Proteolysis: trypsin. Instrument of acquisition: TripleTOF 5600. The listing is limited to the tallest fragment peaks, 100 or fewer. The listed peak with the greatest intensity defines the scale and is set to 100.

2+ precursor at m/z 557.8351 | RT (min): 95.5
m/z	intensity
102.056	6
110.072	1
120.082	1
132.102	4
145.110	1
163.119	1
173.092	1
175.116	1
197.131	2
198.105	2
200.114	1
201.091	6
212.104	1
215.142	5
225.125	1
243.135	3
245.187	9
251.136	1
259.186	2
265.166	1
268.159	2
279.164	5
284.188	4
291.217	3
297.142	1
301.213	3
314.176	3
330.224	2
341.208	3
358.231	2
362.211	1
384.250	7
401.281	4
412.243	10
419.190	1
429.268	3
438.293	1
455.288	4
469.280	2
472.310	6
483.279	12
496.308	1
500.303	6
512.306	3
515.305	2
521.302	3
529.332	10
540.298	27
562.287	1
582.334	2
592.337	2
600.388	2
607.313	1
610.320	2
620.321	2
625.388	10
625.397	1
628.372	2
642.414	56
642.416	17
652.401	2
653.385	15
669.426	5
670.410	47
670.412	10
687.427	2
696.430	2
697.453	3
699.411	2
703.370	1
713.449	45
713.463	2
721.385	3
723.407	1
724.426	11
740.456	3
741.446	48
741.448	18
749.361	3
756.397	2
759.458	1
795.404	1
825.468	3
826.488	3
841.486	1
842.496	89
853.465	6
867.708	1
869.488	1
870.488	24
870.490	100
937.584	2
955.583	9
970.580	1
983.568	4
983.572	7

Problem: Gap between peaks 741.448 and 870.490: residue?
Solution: The difference is 129.042, which corresponds to glutamate (E), residue mass 129.043.

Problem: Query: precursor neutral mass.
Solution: Applying (m/z − 1.00728) × 2 yields 1113.656 Da.

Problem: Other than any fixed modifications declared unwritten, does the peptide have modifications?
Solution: Yep: an iTRAQ 4-plex tag on the N-terminus.

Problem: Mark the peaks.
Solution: 132.102 -> y1, 245.187 -> y2, 301.213 -> b1, 358.231 -> b2, 429.268 -> b3, 500.303 -> b4, 279.164 -> b5 2+, 670.412 -> b6, 741.448 -> b7, 870.490 -> b8, 983.572 -> b9, 341.208 -> b2-NH3, 412.243 -> b3-NH3, 483.279 -> b4-NH3, 540.298 -> b5-NH3, 652.401 -> b6-H2O, 653.385 -> b6-NH3, 724.426 -> b7-NH3, 853.465 -> b8-NH3, 401.281 -> a3, 472.310 -> a4, 642.416 -> a6, 713.449 -> a7, 842.496 -> a8, 955.583 -> a9, 102.056 -> imm E, 145.110 -> whole tag

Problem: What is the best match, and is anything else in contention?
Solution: (itraq4)-RGAAGIAELL
Probability correct: 99%
Runners-up: none